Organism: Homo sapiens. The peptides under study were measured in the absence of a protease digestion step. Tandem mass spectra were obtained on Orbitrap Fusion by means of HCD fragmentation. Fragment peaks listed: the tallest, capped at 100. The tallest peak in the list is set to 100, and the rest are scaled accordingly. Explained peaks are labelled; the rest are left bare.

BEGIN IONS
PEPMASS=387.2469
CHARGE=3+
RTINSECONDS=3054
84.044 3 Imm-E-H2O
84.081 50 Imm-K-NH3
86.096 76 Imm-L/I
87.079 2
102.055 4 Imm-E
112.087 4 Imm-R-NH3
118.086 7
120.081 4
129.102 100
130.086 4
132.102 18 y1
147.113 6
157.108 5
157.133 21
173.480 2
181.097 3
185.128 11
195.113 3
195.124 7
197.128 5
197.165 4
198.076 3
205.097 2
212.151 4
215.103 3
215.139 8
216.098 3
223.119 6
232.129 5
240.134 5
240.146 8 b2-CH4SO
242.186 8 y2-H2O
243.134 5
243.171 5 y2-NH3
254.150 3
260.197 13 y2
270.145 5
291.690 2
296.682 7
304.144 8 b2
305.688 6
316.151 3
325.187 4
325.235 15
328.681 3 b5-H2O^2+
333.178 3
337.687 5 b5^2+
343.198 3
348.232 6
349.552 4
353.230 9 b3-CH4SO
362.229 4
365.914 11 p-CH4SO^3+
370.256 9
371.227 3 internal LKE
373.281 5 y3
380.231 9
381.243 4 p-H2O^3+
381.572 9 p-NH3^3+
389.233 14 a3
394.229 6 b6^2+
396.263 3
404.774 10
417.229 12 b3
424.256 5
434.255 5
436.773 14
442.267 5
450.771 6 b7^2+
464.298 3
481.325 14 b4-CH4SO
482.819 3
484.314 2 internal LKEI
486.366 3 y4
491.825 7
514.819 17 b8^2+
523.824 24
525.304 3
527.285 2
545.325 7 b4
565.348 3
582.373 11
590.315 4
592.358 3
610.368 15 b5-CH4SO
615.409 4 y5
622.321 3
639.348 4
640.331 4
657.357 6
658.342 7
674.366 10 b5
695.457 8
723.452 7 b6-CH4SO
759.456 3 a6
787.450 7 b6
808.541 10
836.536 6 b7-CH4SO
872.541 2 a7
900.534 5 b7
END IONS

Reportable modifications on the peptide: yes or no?
Yes. Present: oxidation on M2.

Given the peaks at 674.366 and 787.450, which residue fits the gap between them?
They sit 113.084 apart, and that matches leucine or isoleucine (L/I) (residue mass 113.084).

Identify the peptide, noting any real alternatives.
RM(+15.99)LKEILKI 99%